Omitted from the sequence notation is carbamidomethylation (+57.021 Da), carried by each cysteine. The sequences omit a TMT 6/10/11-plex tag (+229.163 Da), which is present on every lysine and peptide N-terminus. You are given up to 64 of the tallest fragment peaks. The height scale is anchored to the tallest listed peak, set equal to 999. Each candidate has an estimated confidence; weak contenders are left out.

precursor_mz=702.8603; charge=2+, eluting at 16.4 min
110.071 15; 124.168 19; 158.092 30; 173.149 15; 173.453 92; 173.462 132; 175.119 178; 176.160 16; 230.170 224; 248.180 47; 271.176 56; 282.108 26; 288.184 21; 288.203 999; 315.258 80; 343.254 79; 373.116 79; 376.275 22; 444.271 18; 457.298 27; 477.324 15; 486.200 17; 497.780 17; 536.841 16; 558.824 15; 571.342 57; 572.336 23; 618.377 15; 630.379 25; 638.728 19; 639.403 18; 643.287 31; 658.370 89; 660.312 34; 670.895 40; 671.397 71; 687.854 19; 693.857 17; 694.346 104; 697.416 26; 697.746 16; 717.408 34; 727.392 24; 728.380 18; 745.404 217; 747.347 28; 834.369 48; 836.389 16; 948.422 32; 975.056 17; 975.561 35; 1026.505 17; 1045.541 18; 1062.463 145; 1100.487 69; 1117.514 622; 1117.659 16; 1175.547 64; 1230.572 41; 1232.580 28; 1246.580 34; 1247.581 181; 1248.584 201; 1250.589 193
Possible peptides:
* LNNSSPCDIR (0.99)
Formula: C54[13C]4H98N17[15N]O20S
Bond coverage: 7 of 9
Source protein: Deleted in lung and esophageal cancer protein 1 (DLEC1, Q9Y238)
Position in protein: 1279-1288
Peak assignments: 158.092 [y1-NH3], 175.119 [y1], 230.170 [intact tag], 271.176 [y2-NH3], 288.203 [y2], 315.258 [a1], 343.254 [b1], 373.116 [int(PCD)], 457.298 [b2], 486.200 [int(PCDI)], 571.342 [b3], 630.379 [a4], 643.287 [y5-NH3], 658.370 [b4], 660.312 [y5], 693.857 [p-H2O^2], 694.346 [p-NH3^2], 717.408 [a5], 727.392 [b5-H2O], 728.380 [b5-NH3], 745.404 [b5], 747.347 [y6], 948.422 [y8], 1062.463 [y9], 1100.487 [b8-NH3], 1117.514 [b8]

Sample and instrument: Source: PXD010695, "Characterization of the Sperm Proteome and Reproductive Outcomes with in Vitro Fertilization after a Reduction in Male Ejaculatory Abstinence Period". Sample origin: Homo sapiens. The sample: material: sperm from semen; clinical group: normal. The digesting enzyme was trypsin. Instrument used: Orbitrap Fusion. Fragmentation used: HCD.